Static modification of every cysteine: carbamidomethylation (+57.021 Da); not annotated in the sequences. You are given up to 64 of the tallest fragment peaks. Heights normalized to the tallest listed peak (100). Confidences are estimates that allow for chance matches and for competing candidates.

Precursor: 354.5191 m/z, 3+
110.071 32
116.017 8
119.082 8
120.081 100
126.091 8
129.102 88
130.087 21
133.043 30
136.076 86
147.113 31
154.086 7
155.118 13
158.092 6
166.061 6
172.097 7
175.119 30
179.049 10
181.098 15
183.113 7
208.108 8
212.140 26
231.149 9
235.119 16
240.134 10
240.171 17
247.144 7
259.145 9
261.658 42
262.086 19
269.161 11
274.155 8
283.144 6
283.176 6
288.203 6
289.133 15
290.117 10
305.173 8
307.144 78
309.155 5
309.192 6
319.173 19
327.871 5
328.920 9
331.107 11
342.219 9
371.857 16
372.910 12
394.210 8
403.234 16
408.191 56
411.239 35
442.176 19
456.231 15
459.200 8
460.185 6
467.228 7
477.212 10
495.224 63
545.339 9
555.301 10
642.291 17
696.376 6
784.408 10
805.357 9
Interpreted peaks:
ion	m/z
y1	147.113
y2	307.144
y3	408.191
y4	495.224
y5	642.291
y6	805.357
y7++	467.228
b2++	129.102
y1-NH3	130.087
y2-H2O	289.133
y2-NH3	290.117
y4-H2O	477.212
b2-NH3	240.171
b3-NH3	403.234
b5-NH3++	319.173
TC internal	262.086
imm(F)	120.081
imm(C(cam))	133.043
imm(Y)	136.076
Top candidate: KKYFSTCK (firm)
Modified residues: only the fixed ones
Elemental formula: C48H76N12O13S
Theoretical neutral mass: 1060.5376 Da
Share of listed intensity explained: 57%
Neutral mass: 1060.535 Da
Order taken from the database: none

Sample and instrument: Sample species: Homo sapiens. Conditions of this sample: clinical group: histologically normal; time: adult; material: rectum; extract: basic reversed-phase peptide fractionation; method: basic reversed-phase fractionation, LTQ Orbitrap Elite; fraction: 01. The proteins underwent trypsin digestion. Ion dissociation was performed by HCD.